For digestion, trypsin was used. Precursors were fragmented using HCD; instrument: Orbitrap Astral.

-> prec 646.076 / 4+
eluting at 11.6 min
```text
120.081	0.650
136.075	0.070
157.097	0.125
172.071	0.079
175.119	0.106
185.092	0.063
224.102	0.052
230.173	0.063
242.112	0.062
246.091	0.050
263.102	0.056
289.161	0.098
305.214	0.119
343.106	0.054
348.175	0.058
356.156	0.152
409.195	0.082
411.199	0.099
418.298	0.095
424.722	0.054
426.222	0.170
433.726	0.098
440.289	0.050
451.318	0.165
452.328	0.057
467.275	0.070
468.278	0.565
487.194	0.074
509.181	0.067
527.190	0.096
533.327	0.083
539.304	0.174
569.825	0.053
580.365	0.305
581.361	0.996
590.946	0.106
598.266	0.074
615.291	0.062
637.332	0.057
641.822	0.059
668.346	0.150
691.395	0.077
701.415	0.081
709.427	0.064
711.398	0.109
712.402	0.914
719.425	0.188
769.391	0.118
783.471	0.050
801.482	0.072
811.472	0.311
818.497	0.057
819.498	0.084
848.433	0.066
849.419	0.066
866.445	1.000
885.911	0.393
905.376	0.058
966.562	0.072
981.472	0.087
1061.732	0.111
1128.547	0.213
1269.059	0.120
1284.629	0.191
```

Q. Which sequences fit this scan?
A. (tmtpro)-YIMVPSGNMGVFDPTEIHNR
Certainty: 99%

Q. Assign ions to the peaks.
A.
| m/z | ion |
|---|---|
| 120.081 | imm(F) |
| 136.075 | imm(Y) |
| 157.097 | GV internal |
| 172.071 | GN internal |
| 175.119 | y1 |
| 185.092 | PS internal |
| 224.102 | PSG-H2O internal |
| 242.112 | PSG internal |
| 246.091 | NM internal |
| 263.102 | FD internal |
| 289.161 | y2 |
| 305.214 | intact tag |
| 356.156 | PSGN internal |
| 409.195 | y3-NH3 |
| 424.722 | y7-H2O++ |
| 426.222 | y3 |
| 433.726 | y7++ |
| 468.278 | b1 |
| 487.194 | PSGNM internal |
| 539.304 | y4 |
| 581.361 | b2 |
| 590.946 | y16+++ |
| 641.822 | precursor-NH3++++ |
| 668.346 | y5 |
| 712.402 | b3 |
| 769.391 | y6 |
| 783.471 | a4 |
| 811.472 | b4 |
| 848.433 | y7-H2O |
| 849.419 | y7-NH3 |
| 866.445 | y7 |
| 885.911 | y16++ |
| 981.472 | y8 |
| 1128.547 | y9 |
| 1284.629 | y11 |